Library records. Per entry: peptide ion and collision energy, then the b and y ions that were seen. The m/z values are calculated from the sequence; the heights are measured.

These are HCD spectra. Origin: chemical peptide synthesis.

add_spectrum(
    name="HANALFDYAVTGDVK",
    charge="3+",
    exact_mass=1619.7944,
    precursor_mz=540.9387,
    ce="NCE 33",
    mz_array=[147.113,181.108,209.103,246.181,254.137,323.146,327.672,361.208,385.185,394.183,418.230,466.717,507.267,519.277,618.346,654.336,689.383,769.363,852.446,932.426,967.473,1003.463,1114.542],
    intensity_array=[25,5,23,45,3,13,3,4,3,66,27,3,94,85,76,17,59,100,20,20,12,15,4],
    annotation=["y1","y3^2","b2","y2","b5^2","b3","b6^2","y3","b7^2","b4","y4","b8^2","b5","y5","y6","b6","y7","b7","y8","b8","y9","b9","y10"]
)

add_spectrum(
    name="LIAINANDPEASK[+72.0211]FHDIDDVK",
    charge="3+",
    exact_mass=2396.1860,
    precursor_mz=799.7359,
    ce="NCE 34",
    mz_array=[147.113,227.175,246.181,298.213,361.208,476.235,589.319,673.833,704.346,786.881,841.405,844.394,901.416,936.934,988.473,993.956,1188.589,1275.622,1346.659,1475.701,1572.754],
    intensity_array=[23,100,57,69,11,12,17,7,16,64,22,7,8,10,24,18,11,23,15,7,39],
    annotation=["y1","b2","y2","b3","y3","y4","y5","y11^2","y6","y13^2","y7","y14^2","y15^2","y16^2","y8","y17^2","y9","y10","y11","y12","y13"]
)

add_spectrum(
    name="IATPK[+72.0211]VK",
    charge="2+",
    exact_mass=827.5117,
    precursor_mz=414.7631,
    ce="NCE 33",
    mz_array=[147.113,185.128,246.181,272.179,286.176,322.703,446.297,543.350,644.398,715.435],
    intensity_array=[6,44,8,18,3,2,27,100,32,28],
    annotation=["y1","b2","y2","y4^2","b3","y5^2","y3","y4","y5","y6"]
)

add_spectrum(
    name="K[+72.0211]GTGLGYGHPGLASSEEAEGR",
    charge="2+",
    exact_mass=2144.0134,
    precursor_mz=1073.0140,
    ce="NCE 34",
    mz_array=[175.119,232.140,258.145,359.193,416.214,432.220,561.263,808.869,864.369,935.406,943.463,944.445,1048.491,1105.512,1202.565,1339.624,1396.645,1616.730],
    intensity_array=[4,14,3,5,4,9,7,4,8,8,19,10,5,8,100,9,15,9],
    annotation=["y1","y2","b2","b3","b4","y4","y5","y16^2","y8","y9","b9","y19^2","y10","y11","y12","y13","y14","y16"]
)

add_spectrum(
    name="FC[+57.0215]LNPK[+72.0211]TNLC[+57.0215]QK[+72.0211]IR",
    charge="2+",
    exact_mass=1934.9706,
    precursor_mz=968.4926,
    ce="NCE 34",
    mz_array=[175.119,288.203,488.319,616.378,832.402],
    intensity_array=[100,46,49,50,6],
    annotation=["y1","y2","y3","y4","b6"]
)

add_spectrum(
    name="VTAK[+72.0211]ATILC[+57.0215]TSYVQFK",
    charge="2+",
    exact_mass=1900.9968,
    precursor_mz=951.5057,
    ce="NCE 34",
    mz_array=[147.113,201.123,272.160,294.181,422.240,472.277,521.308,543.314,684.372,771.404,872.451,901.971],
    intensity_array=[42,57,100,58,79,42,88,28,34,65,74,23],
    annotation=["y1","b2","b3","y2","y3","b4","y4","b5","y5","y6","y7","y15^2"]
)

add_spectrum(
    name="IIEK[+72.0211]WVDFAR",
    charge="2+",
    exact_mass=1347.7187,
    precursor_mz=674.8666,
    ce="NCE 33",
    mz_array=[175.119,227.175,393.224,508.251,607.320,793.399,993.515,1122.558],
    intensity_array=[100,56,20,19,24,50,43,43],
    annotation=["y1","b2","y3","y4","y5","y6","y7","y8"]
)